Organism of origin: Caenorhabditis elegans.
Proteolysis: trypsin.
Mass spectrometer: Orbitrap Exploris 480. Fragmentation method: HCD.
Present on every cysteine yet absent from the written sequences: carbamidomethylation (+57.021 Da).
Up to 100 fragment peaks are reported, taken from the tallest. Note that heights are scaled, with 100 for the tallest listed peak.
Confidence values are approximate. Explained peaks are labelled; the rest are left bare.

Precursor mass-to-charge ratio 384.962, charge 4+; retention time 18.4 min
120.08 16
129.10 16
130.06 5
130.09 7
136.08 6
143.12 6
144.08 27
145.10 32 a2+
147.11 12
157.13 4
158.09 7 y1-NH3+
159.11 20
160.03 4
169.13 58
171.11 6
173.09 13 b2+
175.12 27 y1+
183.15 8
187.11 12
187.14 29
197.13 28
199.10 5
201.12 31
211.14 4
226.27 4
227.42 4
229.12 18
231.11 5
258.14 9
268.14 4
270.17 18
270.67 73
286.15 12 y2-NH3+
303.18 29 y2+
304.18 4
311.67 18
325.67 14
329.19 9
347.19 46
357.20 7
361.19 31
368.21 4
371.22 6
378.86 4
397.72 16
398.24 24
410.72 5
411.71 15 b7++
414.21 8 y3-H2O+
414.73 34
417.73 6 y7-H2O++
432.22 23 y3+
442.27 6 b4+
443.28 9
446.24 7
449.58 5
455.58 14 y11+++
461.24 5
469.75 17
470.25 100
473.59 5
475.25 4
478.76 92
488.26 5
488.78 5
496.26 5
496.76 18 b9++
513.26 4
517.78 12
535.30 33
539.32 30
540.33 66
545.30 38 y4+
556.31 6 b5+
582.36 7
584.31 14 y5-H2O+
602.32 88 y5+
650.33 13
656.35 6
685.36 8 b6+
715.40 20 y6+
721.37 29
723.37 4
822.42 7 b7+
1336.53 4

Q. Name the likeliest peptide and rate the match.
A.
#1 TALRNEHIGIEQR [confident, 99%]

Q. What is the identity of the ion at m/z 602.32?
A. The identity of the m/z 602.32 peak is y5+: the last 5 residues (GIEQR), charge 1+.

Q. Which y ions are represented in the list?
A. y1, y2, y3, y4, y5, y6 and y11.